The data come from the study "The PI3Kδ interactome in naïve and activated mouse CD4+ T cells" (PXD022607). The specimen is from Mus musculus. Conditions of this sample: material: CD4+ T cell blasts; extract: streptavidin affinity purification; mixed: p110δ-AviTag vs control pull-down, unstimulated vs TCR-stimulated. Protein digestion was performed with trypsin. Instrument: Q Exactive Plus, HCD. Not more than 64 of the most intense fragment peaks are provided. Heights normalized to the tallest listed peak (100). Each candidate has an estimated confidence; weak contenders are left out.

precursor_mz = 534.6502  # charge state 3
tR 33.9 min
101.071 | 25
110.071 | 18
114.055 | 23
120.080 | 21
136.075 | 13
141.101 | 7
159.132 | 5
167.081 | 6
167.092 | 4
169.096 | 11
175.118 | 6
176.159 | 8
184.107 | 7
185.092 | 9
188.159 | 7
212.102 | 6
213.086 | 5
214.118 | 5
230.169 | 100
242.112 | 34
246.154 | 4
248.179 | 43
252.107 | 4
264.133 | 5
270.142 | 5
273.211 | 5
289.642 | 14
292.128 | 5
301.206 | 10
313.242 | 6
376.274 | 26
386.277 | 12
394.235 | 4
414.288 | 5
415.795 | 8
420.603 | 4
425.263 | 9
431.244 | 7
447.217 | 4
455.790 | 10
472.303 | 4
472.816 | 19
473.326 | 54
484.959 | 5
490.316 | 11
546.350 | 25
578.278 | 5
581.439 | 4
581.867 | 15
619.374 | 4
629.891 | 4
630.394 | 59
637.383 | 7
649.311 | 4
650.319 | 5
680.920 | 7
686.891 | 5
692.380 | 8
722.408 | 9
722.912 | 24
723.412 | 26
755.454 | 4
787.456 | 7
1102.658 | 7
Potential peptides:
1. (ac)-AQTPAFNK(tmt)PK(tmt) - 99%
Mods: acetylation on the N-terminus, a TMT 6/10/11-plex tag on K8 and a TMT 6/10/11-plex tag on K10
Elemental formula: C68[13C]8H122N16[15N]2O19
Theoretical neutral mass: 1600.9343 Da
Precursor error: -3.4 ppm
Intensity explained: 52%
Backbone bonds with an ion: 9 of 9
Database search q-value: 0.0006
Source protein: Adenosine deaminase (Ada, P03958)
Protein positions: 2-11
Precursor neutral mass: 1600.929 Da
Order taken from the database: none
Labelled peaks:
101.071 | 25 immonium Q
110.071 | 18 unknown
114.055 | 23 b1
120.080 | 21 immonium F
136.075 | 13 unknown
141.101 | 7 unknown
159.132 | 5 unknown
167.081 | 6 unknown
167.092 | 4 unknown
169.096 | 11 unknown
175.118 | 6 unknown
176.159 | 8 unknown
184.107 | 7 unknown
185.092 | 9 unknown
188.159 | 7 unknown
212.102 | 6 unknown
213.086 | 5 unknown
214.118 | 5 a2
230.169 | 100 whole tag
242.112 | 34 b2
246.154 | 4 unknown
248.179 | 43 unknown
252.107 | 4 unknown
264.133 | 5 unknown
270.142 | 5 internal-TPA
273.211 | 5 unknown
289.642 | 14 unknown
292.128 | 5 unknown
301.206 | 10 unknown
313.242 | 6 unknown
376.274 | 26 y1
386.277 | 12 unknown
394.235 | 4 unknown
414.288 | 5 unknown
415.795 | 8 y3++
420.603 | 4 unknown
425.263 | 9 unknown
431.244 | 7 unknown
447.217 | 4 unknown
455.790 | 10 unknown
472.303 | 4 unknown
472.816 | 19 y4++
473.326 | 54 y2
484.959 | 5 unknown
490.316 | 11 unknown
546.350 | 25 y5++
578.278 | 5 unknown
581.439 | 4 unknown
581.867 | 15 y6++
619.374 | 4 internal-FNK(tmt)
629.891 | 4 unknown
630.394 | 59 y7++
637.383 | 7 unknown
649.311 | 4 unknown
650.319 | 5 unknown
680.920 | 7 y8++
686.891 | 5 unknown
692.380 | 8 unknown
722.408 | 9 unknown
722.912 | 24 unknown
723.412 | 26 unknown
755.454 | 4 unknown
787.456 | 7 unknown
1102.658 | 7 unknown